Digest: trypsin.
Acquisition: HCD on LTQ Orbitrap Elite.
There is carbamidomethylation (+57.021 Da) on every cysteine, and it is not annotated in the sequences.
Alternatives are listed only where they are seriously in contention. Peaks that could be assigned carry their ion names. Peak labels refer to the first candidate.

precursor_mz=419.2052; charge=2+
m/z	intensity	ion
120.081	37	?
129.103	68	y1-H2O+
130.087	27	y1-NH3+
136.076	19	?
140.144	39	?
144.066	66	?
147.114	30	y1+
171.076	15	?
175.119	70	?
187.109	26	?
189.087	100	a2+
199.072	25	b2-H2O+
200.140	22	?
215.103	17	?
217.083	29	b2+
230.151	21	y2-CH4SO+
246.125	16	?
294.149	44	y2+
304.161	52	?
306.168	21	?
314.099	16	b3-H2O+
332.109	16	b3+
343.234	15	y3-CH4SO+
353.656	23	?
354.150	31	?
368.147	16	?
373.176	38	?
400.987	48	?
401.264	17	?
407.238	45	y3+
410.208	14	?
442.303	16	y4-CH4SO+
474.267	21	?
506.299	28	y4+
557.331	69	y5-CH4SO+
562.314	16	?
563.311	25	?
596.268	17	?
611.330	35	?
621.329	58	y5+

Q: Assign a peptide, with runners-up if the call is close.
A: DTDVIM[Oxidation]K
Estimated confidence: confident

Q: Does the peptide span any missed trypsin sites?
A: No site was missed.

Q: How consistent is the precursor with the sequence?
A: Error +1.0 ppm vs. calculated m/z 419.2048.

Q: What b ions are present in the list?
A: b2 and b3.